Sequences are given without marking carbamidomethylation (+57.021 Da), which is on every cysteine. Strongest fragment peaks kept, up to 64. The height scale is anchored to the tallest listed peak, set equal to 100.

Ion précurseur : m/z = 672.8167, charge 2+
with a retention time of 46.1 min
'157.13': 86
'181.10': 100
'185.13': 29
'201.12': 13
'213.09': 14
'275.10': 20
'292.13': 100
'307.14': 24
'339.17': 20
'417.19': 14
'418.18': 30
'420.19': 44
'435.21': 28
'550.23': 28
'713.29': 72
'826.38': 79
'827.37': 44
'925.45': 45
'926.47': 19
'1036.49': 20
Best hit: YQQVLYDQCK
Confidence: 99%
Theoretical neutral mass: 1343.6180 Da | Matched intensity: 61% | Cleavages seen: 7 of 9 | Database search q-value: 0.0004 | Observed mass: 1343.619 Da
Peak labels:
275.10	b2-NH3
292.13	b2
307.14	y2
417.19	y3-H2O
418.18	y3-NH3
420.19	b3
435.21	y3
550.23	y4
713.29	y5
826.38	y6
925.45	y7
1036.49	y8-NH3

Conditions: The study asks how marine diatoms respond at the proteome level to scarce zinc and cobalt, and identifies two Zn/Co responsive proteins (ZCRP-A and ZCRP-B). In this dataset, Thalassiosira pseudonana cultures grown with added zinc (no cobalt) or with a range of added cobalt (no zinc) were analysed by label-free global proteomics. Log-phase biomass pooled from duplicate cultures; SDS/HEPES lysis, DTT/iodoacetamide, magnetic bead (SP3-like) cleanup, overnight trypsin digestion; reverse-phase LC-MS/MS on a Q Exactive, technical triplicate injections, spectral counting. Sample details: organism: Thalassiosira pseudonana; strain: CCMP1335; material: whole cells; treatment: cobalt added (no zinc); time: log phase; medium: EDTA-buffered trace metal seawater medium. Proteins were proteolysed with trypsin. Spectra were acquired on Q Exactive.